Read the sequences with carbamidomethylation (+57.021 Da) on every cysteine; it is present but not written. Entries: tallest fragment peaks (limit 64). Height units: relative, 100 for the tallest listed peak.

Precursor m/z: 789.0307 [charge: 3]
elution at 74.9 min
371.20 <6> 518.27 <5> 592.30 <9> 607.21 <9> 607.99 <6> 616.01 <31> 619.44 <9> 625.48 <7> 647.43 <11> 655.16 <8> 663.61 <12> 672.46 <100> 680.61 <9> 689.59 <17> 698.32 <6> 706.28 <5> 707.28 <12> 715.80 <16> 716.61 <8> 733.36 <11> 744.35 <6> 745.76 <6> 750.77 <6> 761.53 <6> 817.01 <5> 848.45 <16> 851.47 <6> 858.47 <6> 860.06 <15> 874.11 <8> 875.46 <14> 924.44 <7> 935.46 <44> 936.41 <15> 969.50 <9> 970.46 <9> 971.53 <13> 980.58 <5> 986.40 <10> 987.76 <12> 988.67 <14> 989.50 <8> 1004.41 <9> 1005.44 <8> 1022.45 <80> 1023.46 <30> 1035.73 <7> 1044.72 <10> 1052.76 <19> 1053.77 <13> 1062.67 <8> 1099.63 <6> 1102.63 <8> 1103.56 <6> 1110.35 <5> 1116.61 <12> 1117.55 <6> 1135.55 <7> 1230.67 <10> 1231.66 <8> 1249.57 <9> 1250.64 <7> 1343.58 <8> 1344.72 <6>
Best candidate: LQEFENNLQNLSSDNDLEDK [almost certain]
Mods: none
Molecular formula: C98H153N27O41
Theoretical neutral mass: 2364.0717 Da
Mass error: -0.6 ppm
Intensity explained: 72%
Species: Mesomycoplasma hyopneumoniae
Precursor neutral mass: 2364.070 Da
Order not shown by the fragments: L1-Q2, D16-E18, D19-K20
Labelled peaks: 672.46 b(11)++ | 1022.45 y(9) | 935.46 y(8) | 616.01 b(10)++ | 1023.46 y(9) M+1 | 1052.76 b(18)++ | 689.59 y(12)++ | 848.45 y(7) | 715.80 b(12)++ | 860.06 y(15)++ | 936.41 y(8) M+1 | 875.46 b(7) | 971.53 b(8)-NH3 | 1116.61 b(9) | 663.61 b(11)-H2O++ | 647.43 b(5) | 733.36 y(6) | 1230.67 b(10) | 680.61 y(12)-H2O++ | 1004.41 y(9)-H2O | 1249.57 y(11) | 619.44 y(5) | 874.11 b(15)++ | 1231.66 b(10) M+1 | 1062.67 y(18)++ | 1135.55 y(10) | 924.44 y(16)++ | 625.48 y(11)++ | 1250.64 y(11) M+1 | 1099.63 b(9)-NH3 | 371.20 b(3) | 761.53 b(6) | 858.47 b(7)-NH3 | 744.35 b(6)-NH3 | 817.01 b(14)++ | 518.27 b(4)

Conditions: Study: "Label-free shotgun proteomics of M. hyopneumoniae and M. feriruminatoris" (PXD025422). Species in the dataset: Mesomycoplasma hyopneumoniae 232 and Mycoplasma feriruminatoris. Sample conditions: strain: 232; material: cells; medium: Hayflick medium without glucose with 0.5% sodium pyruvate; time: 48 h growth. For digestion, trypsin was used. Instrument: LTQ Orbitrap Velos (fragmentation by CID). Fragments were measured at unit resolution, so match them within 0.5 m/z.